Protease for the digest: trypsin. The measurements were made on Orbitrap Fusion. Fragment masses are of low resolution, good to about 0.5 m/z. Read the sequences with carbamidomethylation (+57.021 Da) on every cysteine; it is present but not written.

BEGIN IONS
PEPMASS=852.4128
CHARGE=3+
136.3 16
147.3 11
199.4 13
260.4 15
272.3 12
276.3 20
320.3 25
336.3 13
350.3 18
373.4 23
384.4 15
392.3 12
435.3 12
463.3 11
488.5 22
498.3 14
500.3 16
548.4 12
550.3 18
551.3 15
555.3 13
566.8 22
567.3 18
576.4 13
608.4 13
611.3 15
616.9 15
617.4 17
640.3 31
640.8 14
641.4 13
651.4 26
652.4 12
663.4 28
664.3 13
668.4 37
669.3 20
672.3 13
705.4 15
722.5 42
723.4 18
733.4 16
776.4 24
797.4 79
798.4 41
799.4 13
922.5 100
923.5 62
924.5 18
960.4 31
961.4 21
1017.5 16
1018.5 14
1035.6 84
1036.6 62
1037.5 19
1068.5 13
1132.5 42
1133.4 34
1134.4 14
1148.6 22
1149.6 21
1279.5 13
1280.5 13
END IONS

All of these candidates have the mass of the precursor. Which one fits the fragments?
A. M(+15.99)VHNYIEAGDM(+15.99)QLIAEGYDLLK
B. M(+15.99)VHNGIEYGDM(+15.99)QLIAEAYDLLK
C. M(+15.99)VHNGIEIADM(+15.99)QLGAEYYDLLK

B (M(+15.99)VHNGIEYGDM(+15.99)QLIAEAYDLLK).

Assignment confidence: very strong, 99%
Annotated peaks: y2+ = 260.4, y3+ = 373.4, y4+ = 488.5, b4+ = 498.3, b5+ = 555.3, b10++ = 566.8, b11++ = 640.3, y5+ = 651.4, y5+ isotope = 652.4, b6+ = 668.4, b6+ isotope = 669.3, y6-NH3+ = 705.4, y6+ = 722.5, y6+ isotope = 723.4, b7+ = 797.4, y8+ = 922.5, y8+ isotope = 923.5, b8+ = 960.4, b8+ isotope = 961.4, b9+ = 1017.5, y9+ = 1035.6, y9+ isotope = 1036.6, b10+ = 1132.5, b10+ isotope = 1133.4, b20++ or y10+ = 1148.6, b11+ = 1279.5, b11+ isotope = 1280.5